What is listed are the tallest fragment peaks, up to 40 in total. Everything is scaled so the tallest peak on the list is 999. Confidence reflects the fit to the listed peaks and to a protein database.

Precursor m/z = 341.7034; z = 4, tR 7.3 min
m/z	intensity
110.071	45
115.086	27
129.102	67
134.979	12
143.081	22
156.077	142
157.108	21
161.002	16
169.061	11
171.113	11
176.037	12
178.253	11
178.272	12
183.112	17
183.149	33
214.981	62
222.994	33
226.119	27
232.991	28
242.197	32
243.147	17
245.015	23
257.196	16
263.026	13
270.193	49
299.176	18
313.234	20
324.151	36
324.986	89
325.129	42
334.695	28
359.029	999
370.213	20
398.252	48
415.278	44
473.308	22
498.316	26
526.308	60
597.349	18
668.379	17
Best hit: RIAGQVAAANKKH
How sure: very high
Runners-up: none found
Modified residues: none
Mass error: +0.1 ppm
Intensity explained: 23%
Protein match: Small ribosomal subunit protein eS19 (RPS19, P39019)
Residues: 133-145
Protein's organism: Homo sapiens
Order not fixed by the main ion series: R1-I2, A3-G4, A9-K12
Peak annotations: 156.08 y1; 526.31 b5; 270.19 b2; 398.25 b4; 110.07 imm. H; 242.20 a2; 334.70 y6^2; 498.32 a5; 313.23 a3; 370.21 y7^2; 299.18 y5^2; 597.35 y5; 668.38 y6

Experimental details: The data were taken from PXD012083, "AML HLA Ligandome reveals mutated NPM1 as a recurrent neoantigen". The sample under study is from Homo sapiens. Experimental condition: clinical group: acute myeloid leukemia; extract: HLA-bound peptides (immunoprecipitation). The analysis was done without digesting the sample with a protease. Which fragmentation method? HCD.